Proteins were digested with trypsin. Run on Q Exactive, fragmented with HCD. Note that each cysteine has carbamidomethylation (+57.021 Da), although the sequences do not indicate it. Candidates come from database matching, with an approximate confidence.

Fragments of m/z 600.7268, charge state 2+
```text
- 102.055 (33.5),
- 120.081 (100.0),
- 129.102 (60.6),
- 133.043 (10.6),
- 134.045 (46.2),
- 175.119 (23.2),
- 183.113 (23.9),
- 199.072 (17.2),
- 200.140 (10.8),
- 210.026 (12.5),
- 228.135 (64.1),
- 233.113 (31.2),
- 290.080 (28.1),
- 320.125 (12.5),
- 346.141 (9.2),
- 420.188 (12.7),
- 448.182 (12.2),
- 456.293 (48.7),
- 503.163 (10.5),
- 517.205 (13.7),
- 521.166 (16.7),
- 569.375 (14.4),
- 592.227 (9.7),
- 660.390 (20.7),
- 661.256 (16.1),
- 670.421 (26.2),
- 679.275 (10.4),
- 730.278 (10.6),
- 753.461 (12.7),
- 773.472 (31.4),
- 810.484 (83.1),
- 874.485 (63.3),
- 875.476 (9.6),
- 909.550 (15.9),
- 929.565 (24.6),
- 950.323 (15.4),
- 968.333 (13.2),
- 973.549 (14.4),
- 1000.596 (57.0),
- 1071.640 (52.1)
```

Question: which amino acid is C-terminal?
Aspartate (D)

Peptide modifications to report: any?
No, none to report.

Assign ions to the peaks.
immonium F 120.081, y1 134.045, immonium E 102.055, y2 233.113, b8-18 661.256, b10-18 950.323, b6-18 517.205, b10 968.333, a5 420.188, b3 320.125, b5 448.182, immonium C(cam) 133.043, b8 679.275, b7 592.227

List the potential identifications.
DGFGASGSCEVD, 99%

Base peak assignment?
You are looking at immonium F at m/z 120.081, which corresponds to the immonium ion of phenylalanine.

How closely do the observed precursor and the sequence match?
We calculate m/z 600.7273, so the error is -0.9 ppm.